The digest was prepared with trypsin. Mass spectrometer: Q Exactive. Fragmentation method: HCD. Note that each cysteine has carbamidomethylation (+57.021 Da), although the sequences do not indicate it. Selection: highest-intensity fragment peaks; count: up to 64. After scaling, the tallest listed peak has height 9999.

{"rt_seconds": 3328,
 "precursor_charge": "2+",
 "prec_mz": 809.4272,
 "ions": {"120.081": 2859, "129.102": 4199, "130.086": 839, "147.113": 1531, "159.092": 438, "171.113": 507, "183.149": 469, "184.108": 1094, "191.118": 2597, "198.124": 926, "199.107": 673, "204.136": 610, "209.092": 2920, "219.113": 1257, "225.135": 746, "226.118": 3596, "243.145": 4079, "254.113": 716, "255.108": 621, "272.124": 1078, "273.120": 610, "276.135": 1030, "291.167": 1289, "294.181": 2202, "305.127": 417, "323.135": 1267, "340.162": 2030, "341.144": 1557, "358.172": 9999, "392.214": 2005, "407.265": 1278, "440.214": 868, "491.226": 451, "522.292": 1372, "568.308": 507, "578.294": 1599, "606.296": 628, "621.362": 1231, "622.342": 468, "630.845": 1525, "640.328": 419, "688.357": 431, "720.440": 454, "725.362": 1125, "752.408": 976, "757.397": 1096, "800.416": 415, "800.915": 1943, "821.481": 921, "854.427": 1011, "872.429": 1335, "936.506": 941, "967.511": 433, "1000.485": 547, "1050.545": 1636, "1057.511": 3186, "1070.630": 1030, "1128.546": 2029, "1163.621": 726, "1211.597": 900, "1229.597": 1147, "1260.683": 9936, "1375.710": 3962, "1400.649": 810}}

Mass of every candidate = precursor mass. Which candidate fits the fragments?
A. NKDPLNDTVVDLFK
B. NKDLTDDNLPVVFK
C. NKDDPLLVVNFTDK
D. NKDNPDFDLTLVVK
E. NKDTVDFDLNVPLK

Option A.

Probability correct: 0.99
Peak assignments: y1 +K 147.113; y2 +F 294.181; y3 +L 407.265; y4 +D 522.292; y5 +V 621.362; y7 +TV 821.481; y8 +D 936.506; y9 +N 1050.545; y10 +L 1163.621; y11 +P 1260.683; y11++ 630.845; y12 +D 1375.710; y12++ 688.357; y13++ +K 752.408; b2 +NK 243.145; b3 +D 358.172; b5 +PL 568.308; b11 1211.597; b11++ 606.296; y1-H2O 129.102; y1-NH3 130.086; b2-H2O 225.135; b2-NH3 226.118; b3-H2O 340.162; b3-NH3 341.144; prec-H2O++ 800.416; prec-NH3++ 800.915; int(DPLN) 440.214; int(PLNDTV) 640.328; F immonium 120.081
Further peaks fit a co-eluting peptide: AFGNTAGQFFWTSGK (2+), giving y2 204.136; b2 219.113; b3 276.135; y3 291.167; y4 392.214; b5 491.226; y5 578.294; y6 725.362; y7 872.429; y8 1000.485; y9 1057.511; y10 1128.546; y11 1229.597